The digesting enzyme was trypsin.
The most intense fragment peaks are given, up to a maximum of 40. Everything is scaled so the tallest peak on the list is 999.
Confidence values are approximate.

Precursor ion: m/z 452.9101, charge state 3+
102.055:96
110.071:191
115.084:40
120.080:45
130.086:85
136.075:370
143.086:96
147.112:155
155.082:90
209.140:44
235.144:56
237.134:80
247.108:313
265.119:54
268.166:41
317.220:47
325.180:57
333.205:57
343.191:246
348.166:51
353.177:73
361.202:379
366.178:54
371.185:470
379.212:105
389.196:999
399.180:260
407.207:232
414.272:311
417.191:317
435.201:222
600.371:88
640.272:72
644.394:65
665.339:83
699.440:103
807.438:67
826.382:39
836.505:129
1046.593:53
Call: EYEVHVSVPGIK [almost certain]
Mods: none | Molecular formula: C62H97N15O19 | Precursor mass error: -0.0 ppm | Explained intensity: 31% | Backbone bonds with an ion: 6 of 11 | Precursor neutral mass: 1355.708 Da | Order taken from the database: E1-V4, S7-V8, G10-I11
Assigned peaks: imm(Y) 136.075; y4 414.272; imm(H) 110.071; y1 147.112; y8 836.505; y7 699.440; a1 102.055; y6 600.371; y1-NH3 130.086; b5-H2O 640.272; internal EVH 366.178; a2 265.119; y10-H2O 1046.593; internal EVH-H2O 348.166; y3 317.220; internal PGI 268.166; b7-H2O 826.382